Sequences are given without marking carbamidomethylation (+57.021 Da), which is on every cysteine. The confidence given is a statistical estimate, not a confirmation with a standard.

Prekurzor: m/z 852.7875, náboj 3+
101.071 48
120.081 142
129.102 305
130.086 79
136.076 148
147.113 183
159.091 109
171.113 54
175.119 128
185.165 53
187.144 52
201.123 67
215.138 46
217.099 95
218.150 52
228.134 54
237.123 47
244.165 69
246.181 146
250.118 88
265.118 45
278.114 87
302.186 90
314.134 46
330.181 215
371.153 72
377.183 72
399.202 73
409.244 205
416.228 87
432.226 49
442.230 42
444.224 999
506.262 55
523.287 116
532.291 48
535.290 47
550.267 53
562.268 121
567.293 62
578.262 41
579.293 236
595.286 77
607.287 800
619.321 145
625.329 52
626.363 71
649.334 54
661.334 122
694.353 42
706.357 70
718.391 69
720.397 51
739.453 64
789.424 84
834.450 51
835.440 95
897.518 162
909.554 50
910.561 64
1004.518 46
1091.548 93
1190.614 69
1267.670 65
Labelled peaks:
147.113: y1
218.150: y2
532.291: y4
619.321: y5
718.391: y6
789.424: y7
1004.518: y9
1091.548: y10
1190.614: y11
626.363: b5
739.453: b6
897.518: b8
1267.670: b12
129.102: y1-H2O
130.086: y1-NH3
201.123: y2-NH3
625.329: b12-H2O^2
314.134: int(PTD)
444.224: int(AVSW)
101.071: imm(Q)
159.091: imm(W)
Candidate: RLQEVLGTPTDGVVSSQAVSWQAK, firm
Modified residues: none
Precursor mass error: +2.5 ppm
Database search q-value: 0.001
Measured neutral mass: 2555.341 Da
Stretches of unproven order: R1-V5, G7-T8, P9-G12, S16-Q17, W21-Q22

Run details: Proteins were cut into peptides with trypsin. Instrument = Q Exactive HF.